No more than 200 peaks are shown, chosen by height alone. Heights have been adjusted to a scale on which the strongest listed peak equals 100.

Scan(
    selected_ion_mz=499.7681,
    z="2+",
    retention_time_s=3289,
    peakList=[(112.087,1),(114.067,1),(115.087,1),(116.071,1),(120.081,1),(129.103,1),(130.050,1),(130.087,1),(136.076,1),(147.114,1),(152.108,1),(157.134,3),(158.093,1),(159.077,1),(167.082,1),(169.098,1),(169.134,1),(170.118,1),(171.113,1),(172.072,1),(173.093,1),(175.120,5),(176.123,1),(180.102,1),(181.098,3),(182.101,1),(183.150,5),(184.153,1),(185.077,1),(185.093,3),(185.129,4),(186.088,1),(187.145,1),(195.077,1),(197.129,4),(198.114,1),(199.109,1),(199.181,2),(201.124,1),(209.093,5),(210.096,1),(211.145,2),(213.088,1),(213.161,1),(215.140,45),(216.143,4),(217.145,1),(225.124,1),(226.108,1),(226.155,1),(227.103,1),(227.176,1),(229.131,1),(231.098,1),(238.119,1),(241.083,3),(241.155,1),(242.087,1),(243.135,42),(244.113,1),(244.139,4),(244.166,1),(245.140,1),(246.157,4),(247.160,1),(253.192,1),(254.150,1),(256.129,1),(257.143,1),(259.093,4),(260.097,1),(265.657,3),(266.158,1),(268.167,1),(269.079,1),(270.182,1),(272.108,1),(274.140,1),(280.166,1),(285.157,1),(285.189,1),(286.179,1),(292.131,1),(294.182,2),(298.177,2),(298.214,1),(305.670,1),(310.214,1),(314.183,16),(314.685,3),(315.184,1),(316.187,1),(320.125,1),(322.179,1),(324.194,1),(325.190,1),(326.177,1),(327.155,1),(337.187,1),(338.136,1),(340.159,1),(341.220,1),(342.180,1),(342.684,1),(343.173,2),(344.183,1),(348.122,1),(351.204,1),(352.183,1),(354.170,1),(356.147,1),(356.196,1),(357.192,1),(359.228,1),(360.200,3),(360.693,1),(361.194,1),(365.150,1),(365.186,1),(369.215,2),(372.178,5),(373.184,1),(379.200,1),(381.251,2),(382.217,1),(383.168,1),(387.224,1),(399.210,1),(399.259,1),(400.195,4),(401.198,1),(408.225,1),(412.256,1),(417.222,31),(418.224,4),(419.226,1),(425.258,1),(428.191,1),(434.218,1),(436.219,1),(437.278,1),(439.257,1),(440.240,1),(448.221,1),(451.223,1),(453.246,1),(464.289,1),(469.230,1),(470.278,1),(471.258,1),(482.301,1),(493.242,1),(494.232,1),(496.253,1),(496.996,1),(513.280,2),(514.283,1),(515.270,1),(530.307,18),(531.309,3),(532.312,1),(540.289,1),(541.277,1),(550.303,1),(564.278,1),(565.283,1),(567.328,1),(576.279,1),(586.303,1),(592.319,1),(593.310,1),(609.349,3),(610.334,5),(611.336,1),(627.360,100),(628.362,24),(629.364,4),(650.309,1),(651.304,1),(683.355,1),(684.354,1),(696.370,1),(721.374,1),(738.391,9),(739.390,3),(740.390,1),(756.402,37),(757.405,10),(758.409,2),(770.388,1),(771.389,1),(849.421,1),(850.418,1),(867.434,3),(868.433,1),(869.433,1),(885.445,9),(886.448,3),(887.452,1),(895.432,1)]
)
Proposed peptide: LEEPLGNAR
Confidence in the match: secure, 99%
Mods: none
Chemical formula: C42H71N13O15
Matched intensity: 86%
From protein: Serine/threonine-protein phosphatase 6 regulatory subunit 2 (PPP6R2, O75170)
Position in protein: 335-343
Order not fixed by the main ion series: none
Labelled peaks: 175.120 (y1), 246.157 (y2), 360.200 (y3), 417.222 (y4), 530.307 (y5), 265.657 (y5²⁺), 627.360 (y6), 314.183 (y6²⁺), 756.402 (y7), 885.445 (y8), 243.135 (b2), 372.178 (b3), 469.230 (b4), 158.093 (y1-NH3), 229.131 (y2-NH3), 343.173 (y3-NH3), 399.210 (y4-H2O), 400.195 (y4-NH3), 513.280 (y5-NH3), 257.143 (y5-NH3²⁺), 610.334 (y6-NH3), 305.670 (y6-NH3²⁺), 738.391 (y7-H2O), 867.434 (y8-H2O), 434.218 (y8-H2O²⁺), 225.124 (b2-H2O), 354.170 (b3-H2O), 451.223 (b4-H2O), 215.140 (a2), 344.183 (a3), 171.113 (int. LG), 172.072 (int. GN), 183.150 (int. PL-CO), 186.088 (int. NA), 199.109 (int. EP-CO), 209.093 (int. EP-H2O), 211.145 (int. PL), 227.103 (int. EP), 231.098 (int. EE-CO), 241.083 (int. EE-H2O), 259.093 (int. EE), 268.167 (int. PLG), 285.157 (int. LGN), 338.136 (int. EEP-H2O), 356.147 (int. EEP), 356.196 (int. LGNA), 453.246 (int. PLGNA), 112.087 (imm(R-NH3)), 176.123 (y1 13C), 184.153 (int. PL-CO 13C), 210.096 (int. EP-H2O 13C), 216.143 (a2 13C), 217.145 (a2 13C2), 242.087 (int. EE-H2O 13C), 244.139 (b2 13C), 245.140 (b2 13C2), 247.160 (y2 13C), 260.097 (int. EE 13C), 266.158 (y5²⁺ 13C), 314.685 (y6²⁺ 13C), 315.184 (y6²⁺ 13C2), 373.184 (b3 13C), 401.198 (y4-NH3 13C), 418.224 (y4 13C), 419.226 (y4 13C2), 514.283 (y5-NH3 13C), 531.309 (y5 13C), 532.312 (y5 13C2), 611.336 (y6-NH3 13C), 628.362 (y6 13C), 629.364 (y6 13C2), 739.390 (y7-H2O 13C), 740.390 (y7-H2O 13C2), 757.405 (y7 13C), 758.409 (y7 13C2), 868.433 (y8-H2O 13C), 869.433 (y8-H2O 13C2), 886.448 (y8 13C), 887.452 (y8 13C2)

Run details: Biological source: Homo sapiens. The spectra were recorded with HCD fragmentation.